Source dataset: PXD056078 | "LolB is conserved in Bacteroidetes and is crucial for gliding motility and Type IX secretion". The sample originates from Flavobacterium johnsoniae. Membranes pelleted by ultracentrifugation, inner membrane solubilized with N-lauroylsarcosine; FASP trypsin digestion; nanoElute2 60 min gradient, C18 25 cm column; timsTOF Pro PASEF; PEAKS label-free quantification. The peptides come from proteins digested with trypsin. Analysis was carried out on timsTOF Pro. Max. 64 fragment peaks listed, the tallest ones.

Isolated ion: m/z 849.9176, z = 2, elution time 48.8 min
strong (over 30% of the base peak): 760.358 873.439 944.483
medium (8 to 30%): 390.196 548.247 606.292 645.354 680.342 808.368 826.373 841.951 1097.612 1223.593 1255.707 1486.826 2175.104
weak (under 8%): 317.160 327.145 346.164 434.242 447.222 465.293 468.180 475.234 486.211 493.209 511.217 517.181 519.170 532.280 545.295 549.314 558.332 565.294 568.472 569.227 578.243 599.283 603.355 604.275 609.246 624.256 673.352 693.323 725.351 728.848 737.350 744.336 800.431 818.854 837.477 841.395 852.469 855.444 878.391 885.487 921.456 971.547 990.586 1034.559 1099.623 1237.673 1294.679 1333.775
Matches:
#1 FTIDFMALPSNNNSK - tentative, 60%
Neutral mass: 1697.821 Da
Fragment annotation: 606.292 is b5-H2O; 760.358 is y7; 808.368 is b7-H2O; 826.373 is b7; 841.395 is p-NH3^2+; 855.444 is y8-H2O; 873.439 is y8; 921.456 is b8-H2O; 944.483 is y9